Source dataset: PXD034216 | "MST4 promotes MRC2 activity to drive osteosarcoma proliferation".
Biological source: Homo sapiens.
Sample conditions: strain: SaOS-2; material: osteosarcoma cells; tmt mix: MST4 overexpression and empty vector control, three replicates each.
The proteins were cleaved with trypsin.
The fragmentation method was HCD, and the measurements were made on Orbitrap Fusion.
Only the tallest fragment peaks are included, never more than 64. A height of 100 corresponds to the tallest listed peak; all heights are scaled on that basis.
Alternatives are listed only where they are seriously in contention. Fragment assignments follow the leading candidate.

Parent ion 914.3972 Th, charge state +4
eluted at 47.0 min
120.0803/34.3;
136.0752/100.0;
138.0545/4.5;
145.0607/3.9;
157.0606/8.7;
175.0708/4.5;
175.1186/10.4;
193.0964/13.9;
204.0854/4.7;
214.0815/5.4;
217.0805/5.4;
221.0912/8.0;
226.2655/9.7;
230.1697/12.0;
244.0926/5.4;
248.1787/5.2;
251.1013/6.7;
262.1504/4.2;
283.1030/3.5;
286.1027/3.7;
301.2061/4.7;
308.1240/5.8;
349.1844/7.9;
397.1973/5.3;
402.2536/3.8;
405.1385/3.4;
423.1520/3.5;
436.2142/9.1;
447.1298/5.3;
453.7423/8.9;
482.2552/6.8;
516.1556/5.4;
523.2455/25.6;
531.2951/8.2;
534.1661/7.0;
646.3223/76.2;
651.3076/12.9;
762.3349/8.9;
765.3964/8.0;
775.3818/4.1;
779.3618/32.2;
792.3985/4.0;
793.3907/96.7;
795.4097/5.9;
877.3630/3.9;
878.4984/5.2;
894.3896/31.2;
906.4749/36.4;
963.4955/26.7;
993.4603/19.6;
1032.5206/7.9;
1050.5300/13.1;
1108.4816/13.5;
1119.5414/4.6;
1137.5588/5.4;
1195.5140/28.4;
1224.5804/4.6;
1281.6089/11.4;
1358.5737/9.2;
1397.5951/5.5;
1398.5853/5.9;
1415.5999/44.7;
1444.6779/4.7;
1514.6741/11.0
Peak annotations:
y1 +R	175.1186
y2 +S	262.1504
y3 +S	349.1844
y4 +S	436.2142
y5 +S	523.2455
y6 +Q	651.3076
y7 +Q	779.3618
y8 +D	894.3896
y9 +V	993.4603
y10 +D	1108.4816
y11 +S	1195.5140
y12 +Y	1358.5737
y13 +G	1415.5999
y14 +V	1514.6741
b1 +[+229.1629]-A	301.2061
b2 +T	402.2536
b3 +E	531.2951
b4 +D	646.3223
b5 +F	793.3907
b6 +L	906.4749
b7 +G	963.4955
b8 +S	1050.5300
b9 +S	1137.5588
b10 +S	1224.5804
b11 +G	1281.6089
b12 +Y	1444.6779
y7-NH3	762.3349
y8-NH3	877.3630
y13-H2O	1397.5951
y13-NH3	1398.5853
b5-H2O	775.3818
b8-H2O	1032.5206
b9-H2O	1119.5414
a5	765.3964
internal GS	145.0607
internal SS-H2O	157.0606
internal SS	175.0708
internal GY-CO	193.0964
internal SE	217.0805
internal GY	221.0912
internal DQ	244.0926
internal YS	251.1013
internal SGY	308.1240
internal GYSD	423.1520
immonium F	120.0803
immonium Y	136.0752
intact tag	230.1697
ID: [+229.1629]-ATEDFLGSSSGYSSEDDYVGYSDVDQQSSSSR (prob. 0.99)
Modified residues: a TMT 6/10/11-plex tag on the N-terminus
Formula: C149[13C]4H225N38[15N]O65
Monoisotopic mass: 3653.5604 Da
Backbone bonds with an ion: 26 of 31
Observed mass: 3653.560 Da